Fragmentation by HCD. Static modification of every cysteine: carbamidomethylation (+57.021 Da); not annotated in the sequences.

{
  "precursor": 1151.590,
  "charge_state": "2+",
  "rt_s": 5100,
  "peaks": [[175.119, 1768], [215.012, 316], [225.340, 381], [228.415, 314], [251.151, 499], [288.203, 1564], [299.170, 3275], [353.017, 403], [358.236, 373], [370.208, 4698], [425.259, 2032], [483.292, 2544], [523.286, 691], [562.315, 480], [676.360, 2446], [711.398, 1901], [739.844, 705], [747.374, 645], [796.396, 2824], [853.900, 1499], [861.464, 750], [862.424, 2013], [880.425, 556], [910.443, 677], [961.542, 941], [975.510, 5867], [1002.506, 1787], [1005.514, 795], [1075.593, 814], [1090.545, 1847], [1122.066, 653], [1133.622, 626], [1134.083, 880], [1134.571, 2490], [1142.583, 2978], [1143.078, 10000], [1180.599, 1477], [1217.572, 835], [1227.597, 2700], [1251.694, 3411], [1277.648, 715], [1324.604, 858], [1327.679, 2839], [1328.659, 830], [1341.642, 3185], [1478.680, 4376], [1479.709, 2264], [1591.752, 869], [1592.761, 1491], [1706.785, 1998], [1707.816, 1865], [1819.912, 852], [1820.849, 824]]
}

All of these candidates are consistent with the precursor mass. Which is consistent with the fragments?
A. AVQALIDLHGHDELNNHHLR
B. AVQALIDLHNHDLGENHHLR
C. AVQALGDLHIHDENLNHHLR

AVQALIDLHNHDLGENHHLR, listed as B. Compare the matched b and y ions: 20 for A, 26 for B and 11 for C.

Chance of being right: 99%
Peak annotations: 175.119 [y1], 251.151 [int(LH)], 288.203 [y2], 299.170 [b3], 370.208 [b4], 425.259 [y3], 483.292 [b5], 562.315 [y4], 676.360 [y5], 711.398 [b7], 739.844 [y12(2+)], 796.396 [y13(2+)], 853.900 [y14(2+)], 862.424 [y7], 910.443 [y15(2+)], 961.542 [b9], 975.510 [y8], 1002.506 [y17(2+)], 1075.593 [b10], 1090.545 [y9], 1142.583 [precursor-H2O(2+)], 1143.078 [precursor-NH3(2+)], 1227.597 [y10], 1324.604 [y11-NH3], 1327.679 [b12], 1341.642 [y11], 1478.680 [y12], 1591.752 [y13], 1592.761 [y13 iso1], 1706.785 [y14], 1819.912 [y15]